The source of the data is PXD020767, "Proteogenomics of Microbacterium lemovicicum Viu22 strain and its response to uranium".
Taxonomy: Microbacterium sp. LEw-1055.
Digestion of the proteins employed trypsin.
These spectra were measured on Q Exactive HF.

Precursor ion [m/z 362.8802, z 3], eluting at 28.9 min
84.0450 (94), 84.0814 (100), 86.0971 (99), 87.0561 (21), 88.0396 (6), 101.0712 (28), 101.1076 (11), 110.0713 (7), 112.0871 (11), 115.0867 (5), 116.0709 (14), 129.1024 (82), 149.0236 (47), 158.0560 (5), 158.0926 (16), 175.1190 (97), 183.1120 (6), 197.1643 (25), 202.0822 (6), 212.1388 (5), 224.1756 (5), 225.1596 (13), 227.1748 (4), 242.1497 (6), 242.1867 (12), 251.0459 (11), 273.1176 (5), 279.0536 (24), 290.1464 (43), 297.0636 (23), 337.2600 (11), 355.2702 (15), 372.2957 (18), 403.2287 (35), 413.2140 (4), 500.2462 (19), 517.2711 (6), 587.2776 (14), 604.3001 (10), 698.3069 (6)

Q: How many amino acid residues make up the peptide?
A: It has 9 residues.

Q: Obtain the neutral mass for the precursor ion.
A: 1085.619 Da, i.e. (m/z − 1.00728) × 3.

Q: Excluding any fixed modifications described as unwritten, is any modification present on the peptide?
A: Nope.

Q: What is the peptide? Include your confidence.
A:
- KLLQSNLDR, 0.99

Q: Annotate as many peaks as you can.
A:
84.0450: Imm-Q-NH3
84.0814: Imm-K-NH3
86.0971: Imm-L/I
87.0561: Imm-N
88.0396: Imm-D
101.0712: Imm-Q
101.1076: a_1
112.0871: Imm-R-NH3
158.0926: y_1-NH3
175.1190: y_1
202.0822: SN internal
224.1756: b_2-H2O
225.1596: b_2-NH3
227.1748: LL internal
242.1497: LQ internal
242.1867: b_2
273.1176: y_2-NH3
290.1464: y_2
337.2600: b_3-H2O
355.2702: b_3
403.2287: y_3
500.2462: y_4-NH3
517.2711: y_4
587.2776: y_5-NH3
604.3001: y_5

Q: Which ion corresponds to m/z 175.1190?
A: m/z 175.1190 is assigned as y_1, that is, the last residue (R), charge 1+.